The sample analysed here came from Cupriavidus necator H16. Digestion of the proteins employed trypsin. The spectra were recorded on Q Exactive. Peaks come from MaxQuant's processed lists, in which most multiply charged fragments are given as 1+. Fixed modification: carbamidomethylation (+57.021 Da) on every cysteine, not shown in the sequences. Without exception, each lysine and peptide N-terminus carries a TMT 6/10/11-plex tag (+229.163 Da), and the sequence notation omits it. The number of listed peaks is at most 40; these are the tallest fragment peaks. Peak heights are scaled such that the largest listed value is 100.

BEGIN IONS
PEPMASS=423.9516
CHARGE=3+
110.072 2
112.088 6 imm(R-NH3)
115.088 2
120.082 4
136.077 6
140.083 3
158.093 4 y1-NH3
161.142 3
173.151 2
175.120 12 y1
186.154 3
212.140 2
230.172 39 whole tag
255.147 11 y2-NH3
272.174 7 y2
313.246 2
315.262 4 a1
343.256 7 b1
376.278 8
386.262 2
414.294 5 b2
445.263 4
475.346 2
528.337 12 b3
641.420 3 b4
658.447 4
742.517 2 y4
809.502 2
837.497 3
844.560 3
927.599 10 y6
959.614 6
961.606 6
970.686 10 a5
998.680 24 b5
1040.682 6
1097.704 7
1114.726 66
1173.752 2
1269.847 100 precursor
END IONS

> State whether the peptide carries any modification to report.
No, nothing to report.

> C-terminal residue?
It is arginine (R).

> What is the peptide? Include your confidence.
* LANLKPR | almost certain

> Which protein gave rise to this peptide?
RsmB/NOP family class I SAM-dependent RNA methyltransferase (sun1, Q0K7A5), residues 305 to 311.